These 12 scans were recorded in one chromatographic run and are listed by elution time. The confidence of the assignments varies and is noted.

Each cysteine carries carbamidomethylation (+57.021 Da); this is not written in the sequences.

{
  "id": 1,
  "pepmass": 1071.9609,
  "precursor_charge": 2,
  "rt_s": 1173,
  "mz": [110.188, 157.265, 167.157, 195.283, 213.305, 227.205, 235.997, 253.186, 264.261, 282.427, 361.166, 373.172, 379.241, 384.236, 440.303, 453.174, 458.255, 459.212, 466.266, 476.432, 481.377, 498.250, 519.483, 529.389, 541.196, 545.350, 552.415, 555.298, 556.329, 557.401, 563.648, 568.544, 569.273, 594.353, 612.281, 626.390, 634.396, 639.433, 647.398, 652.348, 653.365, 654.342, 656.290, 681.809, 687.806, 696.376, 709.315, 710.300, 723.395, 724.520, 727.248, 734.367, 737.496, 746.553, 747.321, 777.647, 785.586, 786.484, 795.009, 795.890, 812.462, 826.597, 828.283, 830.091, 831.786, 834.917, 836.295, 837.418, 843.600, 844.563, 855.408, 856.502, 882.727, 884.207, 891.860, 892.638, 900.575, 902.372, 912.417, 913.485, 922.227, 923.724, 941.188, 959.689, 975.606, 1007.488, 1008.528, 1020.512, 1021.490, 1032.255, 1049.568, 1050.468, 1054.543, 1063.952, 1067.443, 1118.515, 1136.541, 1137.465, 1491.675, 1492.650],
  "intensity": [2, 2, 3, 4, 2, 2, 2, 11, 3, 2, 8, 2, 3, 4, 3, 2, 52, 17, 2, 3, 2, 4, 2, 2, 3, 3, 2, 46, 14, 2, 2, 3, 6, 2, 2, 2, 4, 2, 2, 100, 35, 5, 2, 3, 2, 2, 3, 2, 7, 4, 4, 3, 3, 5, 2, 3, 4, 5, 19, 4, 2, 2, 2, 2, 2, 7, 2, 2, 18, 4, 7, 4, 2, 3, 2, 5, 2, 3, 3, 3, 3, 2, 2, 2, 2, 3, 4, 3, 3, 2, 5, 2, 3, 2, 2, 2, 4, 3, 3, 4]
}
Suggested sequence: DHMNASAQGHSPEEPPPPSSA - about even
Neutral mass: 2141.907 Da
Identified fragments: 361.166 y4, 1007.488 y10

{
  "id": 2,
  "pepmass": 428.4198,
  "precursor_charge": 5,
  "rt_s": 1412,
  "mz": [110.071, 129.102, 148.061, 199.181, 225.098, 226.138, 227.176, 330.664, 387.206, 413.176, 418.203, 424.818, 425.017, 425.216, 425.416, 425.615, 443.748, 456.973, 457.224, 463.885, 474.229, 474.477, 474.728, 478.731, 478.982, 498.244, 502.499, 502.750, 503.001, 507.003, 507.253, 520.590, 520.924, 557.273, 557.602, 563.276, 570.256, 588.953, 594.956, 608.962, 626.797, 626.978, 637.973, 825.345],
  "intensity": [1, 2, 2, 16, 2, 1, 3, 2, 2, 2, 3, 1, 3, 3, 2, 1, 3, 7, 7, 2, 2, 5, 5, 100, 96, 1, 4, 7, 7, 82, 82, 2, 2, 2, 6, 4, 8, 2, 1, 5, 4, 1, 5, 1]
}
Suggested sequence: LISHQGIHIGEKPYECKE - highly likely
Molecular formula: C94H148N26O29S
Error: -0.0 ppm
Intensity explained: 15%
Neutral mass: 2137.063 Da
Identified fragments: 110.071 immonium H, 148.061 y1, 199.181 a2, 226.138 b4++, 227.176 b2, 413.176 y6++, 418.203 y10+++, 424.818 precursor-H2O^5, 425.017 precursor-NH3^5, 425.216 precursor-NH3^5 isotope, 425.416 precursor-NH3^5 2nd isotope, 425.615 precursor-NH3^5 3rd isotope, 443.748 b8++, 463.885 y11+++, 520.590 y13+++, 520.924 y13+++ isotope, 563.276 y14+++, 570.256 y9++, 608.962 y15+++, 626.797 y10++, 637.973 y16+++, 825.345 y6

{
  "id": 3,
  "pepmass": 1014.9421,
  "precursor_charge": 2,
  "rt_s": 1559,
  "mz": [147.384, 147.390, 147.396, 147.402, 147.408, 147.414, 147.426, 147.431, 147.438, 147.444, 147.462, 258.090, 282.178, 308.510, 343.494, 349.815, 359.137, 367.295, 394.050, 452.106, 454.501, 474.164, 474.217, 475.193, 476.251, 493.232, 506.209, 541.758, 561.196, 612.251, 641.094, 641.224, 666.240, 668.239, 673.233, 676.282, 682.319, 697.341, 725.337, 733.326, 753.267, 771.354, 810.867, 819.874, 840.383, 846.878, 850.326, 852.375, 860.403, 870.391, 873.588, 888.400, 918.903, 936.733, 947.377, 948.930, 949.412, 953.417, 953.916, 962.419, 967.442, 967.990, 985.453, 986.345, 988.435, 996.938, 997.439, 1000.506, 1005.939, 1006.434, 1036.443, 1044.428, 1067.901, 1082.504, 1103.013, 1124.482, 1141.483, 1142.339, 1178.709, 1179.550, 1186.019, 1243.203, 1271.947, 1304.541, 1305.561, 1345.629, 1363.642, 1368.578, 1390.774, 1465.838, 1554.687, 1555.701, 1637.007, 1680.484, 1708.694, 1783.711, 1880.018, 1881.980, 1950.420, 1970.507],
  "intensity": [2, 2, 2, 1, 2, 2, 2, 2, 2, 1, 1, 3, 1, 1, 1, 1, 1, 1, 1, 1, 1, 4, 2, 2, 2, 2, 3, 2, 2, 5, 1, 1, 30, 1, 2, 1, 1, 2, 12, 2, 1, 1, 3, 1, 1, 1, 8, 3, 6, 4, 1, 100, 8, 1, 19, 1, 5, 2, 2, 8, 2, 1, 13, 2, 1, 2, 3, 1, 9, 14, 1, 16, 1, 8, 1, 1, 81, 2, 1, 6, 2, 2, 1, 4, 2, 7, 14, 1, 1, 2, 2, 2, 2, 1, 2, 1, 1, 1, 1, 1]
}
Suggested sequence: SYSHHLYPPPPSPCTDSS - almost certain
Molecular formula: C89H125N23O30S
Error: +0.6 ppm
Intensity explained: 80%
Neutral mass: 2027.870 Da
Identified fragments: 258.090 internal PC, 359.137 internal PCT, 474.164 internal PCTD, 475.193 b4, 476.251 internal PPPPS, 541.758 b9++, 561.196 internal PCTDS, 612.251 b5, 666.240 y6, 682.319 b12++, 697.341 a6, 725.337 b6, 753.267 y7, 810.867 b14++, 850.326 y8, 860.403 a7, 870.391 b7-H2O, 888.400 b7, 918.903 b16++, 947.377 y9, 953.417 b17-H2O++, 953.916 b17-H2O++ isotope, 962.419 b17++, 967.442 b8-H2O, 985.453 b8, 1005.939 precursor-H2O++, 1006.434 precursor-NH3++, 1044.428 y10, 1082.504 b9, 1141.483 y11, 1179.550 b10, 1304.541 y12, 1345.629 b12-H2O, 1363.642 b12, 1554.687 y14, 1555.701 y14 isotope

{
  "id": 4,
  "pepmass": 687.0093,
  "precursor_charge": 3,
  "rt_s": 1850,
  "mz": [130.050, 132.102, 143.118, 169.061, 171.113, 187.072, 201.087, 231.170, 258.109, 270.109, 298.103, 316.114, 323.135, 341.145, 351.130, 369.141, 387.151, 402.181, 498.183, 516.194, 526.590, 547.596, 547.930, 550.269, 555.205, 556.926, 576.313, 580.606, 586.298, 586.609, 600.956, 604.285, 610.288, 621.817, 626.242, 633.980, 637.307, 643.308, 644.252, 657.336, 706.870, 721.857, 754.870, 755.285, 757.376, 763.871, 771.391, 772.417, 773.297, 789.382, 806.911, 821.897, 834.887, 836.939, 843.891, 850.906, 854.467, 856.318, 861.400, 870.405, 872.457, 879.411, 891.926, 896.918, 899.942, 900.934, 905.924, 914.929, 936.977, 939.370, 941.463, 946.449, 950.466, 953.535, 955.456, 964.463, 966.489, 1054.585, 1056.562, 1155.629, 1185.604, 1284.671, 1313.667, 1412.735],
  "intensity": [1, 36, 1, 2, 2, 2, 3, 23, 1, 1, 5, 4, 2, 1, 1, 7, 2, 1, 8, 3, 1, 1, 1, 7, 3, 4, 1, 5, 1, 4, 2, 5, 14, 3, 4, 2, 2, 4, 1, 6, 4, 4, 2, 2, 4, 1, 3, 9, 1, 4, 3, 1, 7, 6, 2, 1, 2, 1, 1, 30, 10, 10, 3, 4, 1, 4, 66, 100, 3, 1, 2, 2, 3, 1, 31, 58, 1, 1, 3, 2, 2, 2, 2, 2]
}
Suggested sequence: EGEAEGAETTKRPAVCAAVL - almost certain
Molecular formula: C85H143N25O32S
Error: +0.4 ppm
Intensity explained: 77%
Neutral mass: 2058.006 Da
Identified fragments: 132.102 y1, 143.118 internal AV-CO, 169.061 b2-H2O, 171.113 internal AV, 187.072 b2, 201.087 internal EA, 231.170 y2, 258.109 internal GEA, 298.103 b3-H2O, 316.114 b3, 369.141 b4-H2O, 387.151 b4, 402.181 internal AVCA, 498.183 b5-H2O, 516.194 b5, 555.205 b6-H2O, 626.242 b7-H2O, 644.252 b7, 754.870 b15-H2O++, 755.285 b8-H2O, 763.871 b15++, 772.417 y15++, 773.297 b8, 834.887 b16-H2O++, 836.939 y16++, 843.891 b16++, 870.405 b17-H2O++, 872.457 y17++, 879.411 b17++, 905.924 b18-H2O++, 914.929 b18++, 936.977 y18++, 955.456 b19-H2O++, 964.463 b19++

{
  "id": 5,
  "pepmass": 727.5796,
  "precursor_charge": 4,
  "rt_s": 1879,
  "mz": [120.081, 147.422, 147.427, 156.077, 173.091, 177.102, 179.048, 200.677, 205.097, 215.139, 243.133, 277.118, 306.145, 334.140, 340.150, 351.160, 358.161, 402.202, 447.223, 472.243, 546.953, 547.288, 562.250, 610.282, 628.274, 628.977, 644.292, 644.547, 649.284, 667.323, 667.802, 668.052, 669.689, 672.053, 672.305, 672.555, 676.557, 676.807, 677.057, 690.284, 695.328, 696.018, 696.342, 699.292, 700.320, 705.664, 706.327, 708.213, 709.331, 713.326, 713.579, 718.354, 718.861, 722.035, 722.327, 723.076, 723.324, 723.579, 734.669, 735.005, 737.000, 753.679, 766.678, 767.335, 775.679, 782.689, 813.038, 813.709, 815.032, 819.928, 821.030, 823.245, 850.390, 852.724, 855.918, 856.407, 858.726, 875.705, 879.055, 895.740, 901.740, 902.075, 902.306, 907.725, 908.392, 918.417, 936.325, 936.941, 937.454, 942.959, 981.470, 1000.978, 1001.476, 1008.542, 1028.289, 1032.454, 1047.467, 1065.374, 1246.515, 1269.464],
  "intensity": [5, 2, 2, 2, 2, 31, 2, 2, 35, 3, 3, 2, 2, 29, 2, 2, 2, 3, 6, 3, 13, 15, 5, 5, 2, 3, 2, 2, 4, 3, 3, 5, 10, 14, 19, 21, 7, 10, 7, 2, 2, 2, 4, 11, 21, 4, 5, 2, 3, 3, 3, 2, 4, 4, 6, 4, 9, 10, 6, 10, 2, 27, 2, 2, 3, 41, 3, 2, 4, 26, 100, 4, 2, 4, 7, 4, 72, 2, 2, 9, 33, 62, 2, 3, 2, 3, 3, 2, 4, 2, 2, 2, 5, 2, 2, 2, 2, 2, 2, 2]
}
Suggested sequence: GFELDSGSDDMDPGRPRPPRDPDELH - highly likely
Molecular formula: C121H183N37O45S
Error: +0.1 ppm
Intensity explained: 71%
Neutral mass: 2906.289 Da
Identified fragments: 120.081 immonium F, 156.077 y1, 177.102 a2, 205.097 b2, 215.139 internal EL-CO, 243.133 internal EL, 277.118 internal FE, 306.145 a3, 334.140 b3, 340.150 internal ELD-H2O, 358.161 internal ELD, 447.223 b4, 546.953 y14+++, 547.288 y14+++ isotope, 562.250 b5, 610.282 y5, 628.977 y16+++, 644.292 y23++++, 644.547 y23++++ isotope, 649.284 b6, 667.323 y17+++, 676.557 y24++++, 676.807 y24++++ isotope, 677.057 y24++++ 2nd isotope, 705.664 y18+++, 713.326 y25++++, 713.579 y25++++ isotope, 723.076 precursor-H2O++++, 723.324 precursor-NH3++++, 723.579 precursor-NH3++++ isotope, 734.669 y19+++, 735.005 y19+++ isotope, 753.679 y20+++, 766.678 b21+++, 782.689 y21+++, 819.928 y14++, 821.030 y22+++, 858.726 y23+++, 901.740 y24+++, 902.075 y24+++ isotope, 908.392 b17-NH3++, 942.959 y16++, 1269.464 b12

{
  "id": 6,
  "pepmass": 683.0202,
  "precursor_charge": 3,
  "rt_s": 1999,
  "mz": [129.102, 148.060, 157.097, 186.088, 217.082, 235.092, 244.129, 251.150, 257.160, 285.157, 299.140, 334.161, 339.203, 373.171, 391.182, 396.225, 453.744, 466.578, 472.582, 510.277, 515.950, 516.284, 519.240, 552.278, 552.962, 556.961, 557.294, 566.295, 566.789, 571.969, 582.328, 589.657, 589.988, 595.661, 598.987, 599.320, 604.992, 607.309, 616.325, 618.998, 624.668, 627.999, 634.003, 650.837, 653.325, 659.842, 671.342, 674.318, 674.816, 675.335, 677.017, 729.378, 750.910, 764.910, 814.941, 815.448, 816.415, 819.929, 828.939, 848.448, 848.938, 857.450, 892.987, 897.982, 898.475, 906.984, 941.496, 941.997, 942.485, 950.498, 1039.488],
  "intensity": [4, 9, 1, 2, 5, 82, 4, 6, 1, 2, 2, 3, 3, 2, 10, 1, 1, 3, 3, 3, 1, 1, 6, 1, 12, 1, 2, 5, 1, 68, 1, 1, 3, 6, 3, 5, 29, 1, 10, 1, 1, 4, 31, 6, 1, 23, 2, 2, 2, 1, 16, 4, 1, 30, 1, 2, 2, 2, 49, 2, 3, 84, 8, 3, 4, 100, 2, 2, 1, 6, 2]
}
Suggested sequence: HLTAETPRPEVSPLQGVSE - almost certain
Molecular formula: C88H143N25O31
Error: +0.3 ppm
Intensity explained: 70%
Neutral mass: 2046.039 Da
Identified fragments: 129.102 internal GV-CO, 148.060 y1, 157.097 internal GV, 186.088 internal QG, 217.082 y2-H2O, 235.092 y2, 244.129 internal GVS, 251.150 b2, 285.157 internal QGV, 334.161 y3, 339.203 internal PLQ, 373.171 y4-H2O, 391.182 y4, 396.225 internal PLQG, 453.744 b8++, 519.240 y5, 552.278 b5, 566.789 b10++, 582.328 internal PLQGVS, 616.325 b11++, 650.837 b12-H2O++, 653.325 b6, 659.842 b12++, 677.017 precursor-H2O+++, 729.378 y7, 764.910 b14++, 816.415 y8, 819.929 b15-H2O++, 828.939 b15++, 848.938 b16-NH3++, 857.450 b16++, 897.982 b17-H2O++, 898.475 b17-NH3++, 906.984 b17++, 941.496 b18-H2O++, 941.997 b18-H2O++ isotope, 950.498 b18++

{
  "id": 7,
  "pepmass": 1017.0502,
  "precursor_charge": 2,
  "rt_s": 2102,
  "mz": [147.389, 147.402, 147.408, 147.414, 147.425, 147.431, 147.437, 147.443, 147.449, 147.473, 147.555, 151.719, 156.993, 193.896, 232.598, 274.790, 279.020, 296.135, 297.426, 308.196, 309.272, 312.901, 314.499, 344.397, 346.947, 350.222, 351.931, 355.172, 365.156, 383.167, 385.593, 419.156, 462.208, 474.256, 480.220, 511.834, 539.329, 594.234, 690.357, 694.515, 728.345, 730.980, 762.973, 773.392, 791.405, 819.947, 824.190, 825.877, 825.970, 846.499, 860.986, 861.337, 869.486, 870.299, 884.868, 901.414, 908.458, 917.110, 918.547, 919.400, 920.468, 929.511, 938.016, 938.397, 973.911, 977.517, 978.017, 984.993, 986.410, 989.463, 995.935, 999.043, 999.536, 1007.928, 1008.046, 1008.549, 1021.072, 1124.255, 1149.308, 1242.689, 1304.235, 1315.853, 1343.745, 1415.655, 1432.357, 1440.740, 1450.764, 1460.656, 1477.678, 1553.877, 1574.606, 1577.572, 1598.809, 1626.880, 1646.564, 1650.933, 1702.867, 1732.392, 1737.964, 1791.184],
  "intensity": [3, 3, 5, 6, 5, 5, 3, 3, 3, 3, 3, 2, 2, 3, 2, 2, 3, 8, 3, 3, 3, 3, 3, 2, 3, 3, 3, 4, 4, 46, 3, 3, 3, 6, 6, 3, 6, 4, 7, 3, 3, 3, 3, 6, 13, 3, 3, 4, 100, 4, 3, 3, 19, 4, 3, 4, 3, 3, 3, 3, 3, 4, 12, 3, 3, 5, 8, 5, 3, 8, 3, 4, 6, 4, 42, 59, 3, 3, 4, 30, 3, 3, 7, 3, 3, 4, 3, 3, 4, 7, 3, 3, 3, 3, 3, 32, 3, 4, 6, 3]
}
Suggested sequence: GTHSPPLTPEVAGLHGPRPL - highly likely
Molecular formula: C91H145N27O26
Error: +0.2 ppm
Intensity explained: 61%
Neutral mass: 2032.086 Da
Identified fragments: 296.135 b3, 308.196 internal PPL, 355.172 a4, 365.156 b4-H2O, 383.167 b4, 462.208 b5-H2O, 480.220 b5, 539.329 y5, 690.357 b7, 773.392 b8-H2O, 791.405 b8, 825.970 y16++, 846.499 y8, 869.486 y17++, 938.016 y18++, 1008.046 precursor-H2O++, 1008.549 precursor-H2O++ isotope, 1242.689 y12, 1343.745 y13, 1553.877 y15, 1650.933 y16, 1737.964 y17

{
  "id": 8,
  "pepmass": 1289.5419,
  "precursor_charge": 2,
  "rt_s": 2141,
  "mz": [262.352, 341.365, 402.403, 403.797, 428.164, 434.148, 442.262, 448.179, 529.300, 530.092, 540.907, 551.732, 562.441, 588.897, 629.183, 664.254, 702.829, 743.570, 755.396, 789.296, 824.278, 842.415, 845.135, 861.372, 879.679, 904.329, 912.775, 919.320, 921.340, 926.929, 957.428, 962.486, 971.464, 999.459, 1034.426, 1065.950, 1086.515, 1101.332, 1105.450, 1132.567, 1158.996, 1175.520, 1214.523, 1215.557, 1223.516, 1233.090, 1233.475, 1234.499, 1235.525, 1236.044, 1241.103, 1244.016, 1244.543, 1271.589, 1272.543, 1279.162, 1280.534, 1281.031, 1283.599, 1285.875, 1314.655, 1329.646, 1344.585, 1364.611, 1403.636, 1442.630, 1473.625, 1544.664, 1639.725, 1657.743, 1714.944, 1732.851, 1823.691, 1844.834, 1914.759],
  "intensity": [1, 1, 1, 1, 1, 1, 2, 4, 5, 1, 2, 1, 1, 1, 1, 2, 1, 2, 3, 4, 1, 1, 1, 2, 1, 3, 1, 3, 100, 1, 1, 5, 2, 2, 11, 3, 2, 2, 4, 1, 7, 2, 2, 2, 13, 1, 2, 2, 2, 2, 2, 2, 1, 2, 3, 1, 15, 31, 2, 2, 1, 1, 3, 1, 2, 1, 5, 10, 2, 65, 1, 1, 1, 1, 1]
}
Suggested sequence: IKEASPESEDEEEALPCTDWEN - almost certain
Molecular formula: C107H160N26O46S
Error: -0.3 ppm
Intensity explained: 79%
Neutral mass: 2577.069 Da
Identified fragments: 442.262 b4, 448.179 y3, 529.300 b5, 664.254 y5, 755.396 b7, 824.278 y6, 842.415 b8, 904.329 y7-NH3, 921.340 y7, 971.464 b9, 1034.426 y8, 1065.950 b19++, 1086.515 b10, 1105.450 y9, 1158.996 b20++, 1214.523 b21-H2O++, 1215.557 b11, 1223.516 b21++, 1234.499 y10, 1280.534 precursor-H2O++, 1281.031 precursor-NH3++, 1344.585 b12, 1473.625 b13, 1544.664 b14, 1639.725 b15-H2O, 1657.743 b15, 1823.691 y15

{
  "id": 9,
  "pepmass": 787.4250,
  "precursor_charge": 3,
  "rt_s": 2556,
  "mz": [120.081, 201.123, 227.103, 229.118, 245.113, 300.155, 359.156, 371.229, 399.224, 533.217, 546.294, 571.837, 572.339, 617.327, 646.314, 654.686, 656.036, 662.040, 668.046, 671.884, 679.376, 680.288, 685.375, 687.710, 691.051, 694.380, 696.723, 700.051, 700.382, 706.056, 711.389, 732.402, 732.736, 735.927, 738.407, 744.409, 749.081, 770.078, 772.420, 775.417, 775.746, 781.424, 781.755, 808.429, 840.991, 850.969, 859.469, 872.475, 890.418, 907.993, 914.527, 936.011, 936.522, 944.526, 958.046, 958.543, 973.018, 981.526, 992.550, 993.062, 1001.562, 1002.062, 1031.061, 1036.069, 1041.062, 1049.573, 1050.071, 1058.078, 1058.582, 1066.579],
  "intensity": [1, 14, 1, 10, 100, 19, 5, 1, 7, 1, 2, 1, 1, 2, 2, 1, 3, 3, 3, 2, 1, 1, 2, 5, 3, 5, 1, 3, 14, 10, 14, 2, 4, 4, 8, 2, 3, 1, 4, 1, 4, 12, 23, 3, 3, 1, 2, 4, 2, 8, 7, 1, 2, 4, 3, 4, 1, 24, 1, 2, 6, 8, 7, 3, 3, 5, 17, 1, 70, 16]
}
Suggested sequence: DIAVFAKQIRAEKPLFSSNPE - almost certain
Molecular formula: C107H170N28O32
Error: -0.2 ppm
Intensity explained: 82%
Neutral mass: 2359.253 Da
Identified fragments: 120.081 immonium F, 201.123 a2, 227.103 y2-H2O, 229.118 b2, 245.113 y2, 300.155 b3, 359.156 y3, 371.229 a4, 399.224 b4, 533.217 y5, 546.294 b5, 571.837 b10++, 572.339 b10++ isotope, 617.327 b6, 671.884 b12++, 680.288 y6, 687.710 y18+++, 711.389 y19+++, 735.927 b13++, 749.081 y20+++, 781.424 precursor-H2O+++, 781.755 precursor-NH3+++, 808.429 y14++, 840.991 b15++, 872.475 y15++, 890.418 y8, 907.993 y16++, 914.527 b16++, 958.046 b17++, 958.543 b17++ isotope, 973.018 y17-NH3++, 981.526 y17++, 992.550 b18-H2O++, 1001.562 b18++, 1002.062 b18++ isotope, 1031.061 y18++, 1049.573 b19-H2O++, 1050.071 b19-NH3++, 1058.582 b19++, 1066.579 y19++

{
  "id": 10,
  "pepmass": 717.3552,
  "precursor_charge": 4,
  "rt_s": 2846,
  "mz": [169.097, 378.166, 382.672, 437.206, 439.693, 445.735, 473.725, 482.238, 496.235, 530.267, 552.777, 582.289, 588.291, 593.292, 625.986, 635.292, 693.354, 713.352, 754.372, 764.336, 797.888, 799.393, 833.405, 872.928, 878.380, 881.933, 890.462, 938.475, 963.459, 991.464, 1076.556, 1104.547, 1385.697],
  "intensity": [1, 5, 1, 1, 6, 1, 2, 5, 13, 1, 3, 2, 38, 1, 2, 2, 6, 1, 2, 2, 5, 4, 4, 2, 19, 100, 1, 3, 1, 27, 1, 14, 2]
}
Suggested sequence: REYWENLLPASGRPFCPSLSKPDF - highly likely
Molecular formula: C131H192N34O37S
Error: +0.3 ppm
Intensity explained: 91%
Neutral mass: 2865.392 Da
Identified fragments: 169.097 internal PA, 378.166 y3, 382.672 b5++, 439.693 b6++, 445.735 y8++, 496.235 b7++, 552.777 b8++, 588.291 y16+++, 593.292 y5, 625.986 y17+++, 635.292 b4, 754.372 y13++, 764.336 b5, 797.888 y14++, 833.405 y15++, 872.928 y16-H2O++, 878.380 b6, 881.933 y16++, 890.462 y8, 938.475 y17++, 991.464 b7, 1076.556 a8, 1104.547 b8

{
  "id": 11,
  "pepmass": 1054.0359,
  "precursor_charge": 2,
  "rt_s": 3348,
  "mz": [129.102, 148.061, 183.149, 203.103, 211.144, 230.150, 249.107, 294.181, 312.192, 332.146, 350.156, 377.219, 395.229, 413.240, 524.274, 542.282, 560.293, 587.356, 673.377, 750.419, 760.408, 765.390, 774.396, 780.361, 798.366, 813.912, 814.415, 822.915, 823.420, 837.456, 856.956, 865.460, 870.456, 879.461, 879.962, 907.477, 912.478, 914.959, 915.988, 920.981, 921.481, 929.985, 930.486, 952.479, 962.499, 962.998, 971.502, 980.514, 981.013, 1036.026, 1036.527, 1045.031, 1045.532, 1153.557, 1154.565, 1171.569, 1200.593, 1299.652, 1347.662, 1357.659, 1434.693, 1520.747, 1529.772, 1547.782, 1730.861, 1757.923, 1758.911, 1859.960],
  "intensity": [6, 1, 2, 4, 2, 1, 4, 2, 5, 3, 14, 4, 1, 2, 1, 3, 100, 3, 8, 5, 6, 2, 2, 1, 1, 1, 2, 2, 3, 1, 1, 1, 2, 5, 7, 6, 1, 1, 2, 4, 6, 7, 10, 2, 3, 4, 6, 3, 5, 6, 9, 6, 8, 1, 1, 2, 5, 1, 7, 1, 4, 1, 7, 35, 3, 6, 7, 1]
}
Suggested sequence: FTKPLYSDTFFSLPITTE - almost certain
Molecular formula: C101H147N19O30
Error: +0.5 ppm
Intensity explained: 88%
Neutral mass: 2106.057 Da
Identified fragments: 148.061 y1, 183.149 internal PL-CO, 203.103 internal TT, 211.144 internal PL, 230.150 internal TK, 249.107 y2, 294.181 internal PIT-H2O, 312.192 internal PIT, 332.146 y3-H2O, 350.156 y3, 377.219 b3, 413.240 internal PITT, 542.282 y5-H2O, 560.293 y5, 587.356 b5, 673.377 y6, 750.419 b6, 760.408 y7, 765.390 b13-H2O++, 774.396 b13++, 813.912 b14-H2O++, 814.415 b14-H2O++ isotope, 822.915 b14++, 823.420 b14++ isotope, 837.456 b7, 870.456 b15-H2O++, 879.461 b15++, 879.962 b15++ isotope, 907.477 y8, 920.981 b16-H2O++, 921.481 b16-H2O++ isotope, 929.985 b16++, 930.486 b16++ isotope, 952.479 b8, 971.502 b17-H2O++, 980.514 b17++, 981.013 b17++ isotope, 1036.527 y9-H2O, 1045.031 precursor-H2O++, 1045.532 precursor-H2O++ isotope, 1200.593 b10, 1347.662 b11, 1357.659 y12, 1434.693 b12, 1529.772 b13-H2O, 1547.782 b13, 1730.861 y15, 1757.923 b15

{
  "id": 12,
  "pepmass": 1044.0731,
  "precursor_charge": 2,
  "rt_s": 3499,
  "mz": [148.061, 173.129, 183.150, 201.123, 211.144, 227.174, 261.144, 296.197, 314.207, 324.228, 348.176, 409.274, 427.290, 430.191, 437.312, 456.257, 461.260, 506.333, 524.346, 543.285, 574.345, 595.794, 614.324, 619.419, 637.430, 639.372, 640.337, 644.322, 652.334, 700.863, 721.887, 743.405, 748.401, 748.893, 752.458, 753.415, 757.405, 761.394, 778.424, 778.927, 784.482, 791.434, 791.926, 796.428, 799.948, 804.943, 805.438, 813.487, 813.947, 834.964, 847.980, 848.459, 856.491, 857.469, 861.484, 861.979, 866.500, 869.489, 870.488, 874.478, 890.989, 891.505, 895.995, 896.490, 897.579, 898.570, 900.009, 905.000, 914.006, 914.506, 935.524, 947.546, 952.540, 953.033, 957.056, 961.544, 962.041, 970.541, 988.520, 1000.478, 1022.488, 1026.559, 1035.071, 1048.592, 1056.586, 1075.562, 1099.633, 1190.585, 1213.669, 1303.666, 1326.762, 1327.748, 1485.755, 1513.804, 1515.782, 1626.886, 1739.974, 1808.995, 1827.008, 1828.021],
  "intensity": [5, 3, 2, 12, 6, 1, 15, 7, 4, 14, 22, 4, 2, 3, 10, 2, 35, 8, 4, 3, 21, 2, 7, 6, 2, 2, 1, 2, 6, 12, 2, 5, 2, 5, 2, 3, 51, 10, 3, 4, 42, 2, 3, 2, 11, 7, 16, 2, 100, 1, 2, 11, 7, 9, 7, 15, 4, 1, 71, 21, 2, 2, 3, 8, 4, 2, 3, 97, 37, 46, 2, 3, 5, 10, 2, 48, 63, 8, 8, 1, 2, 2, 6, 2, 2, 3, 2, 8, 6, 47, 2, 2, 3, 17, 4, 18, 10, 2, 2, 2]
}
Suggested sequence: AIDRSAFINSDLPIIISIE - almost certain
Molecular formula: C94H155N23O30
Error: +0.3 ppm
Intensity explained: 86%
Neutral mass: 2086.132 Da
Identified fragments: 148.061 y1, 173.129 internal IS-CO, 183.150 internal LP-CO, 201.123 internal IS, 211.144 internal LP, 227.174 internal II, 261.144 y2, 296.197 internal IIS-H2O, 314.207 internal IIS, 324.228 internal LPI, 348.176 y3, 427.290 internal IIIS, 430.191 internal INSD, 437.312 internal LPII, 456.257 b4, 461.260 y4, 524.346 internal PIIIS, 543.285 b5, 574.345 y5, 595.794 b11++, 614.324 b6, 637.430 internal PIIISI, 652.334 b12++, 700.863 b13++, 748.401 b14-H2O++, 748.893 b14-NH3++, 757.405 b14++, 761.394 b7, 784.482 y7, 804.943 b15-H2O++, 805.438 b15-NH3++, 813.947 b15++, 861.484 b16-H2O++, 861.979 b16-NH3++, 870.488 b16++, 874.478 b8, 905.000 b17-H2O++, 914.006 b17++, 914.506 b17++ isotope, 961.544 b18-H2O++, 962.041 b18-NH3++, 970.541 b18++, 988.520 b9, 1035.071 precursor-H2O++, 1075.562 b10, 1099.633 y10, 1190.585 b11, 1213.669 y11, 1303.666 b12, 1326.762 y12, 1513.804 b14, 1626.886 b15, 1739.974 b16, 1808.995 b17-H2O, 1827.008 b17, 1828.021 b17 isotope

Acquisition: Sample conditions: run type: standard. Fragment ions were generated by HCD. No biological sample was used; the peptides were synthesised.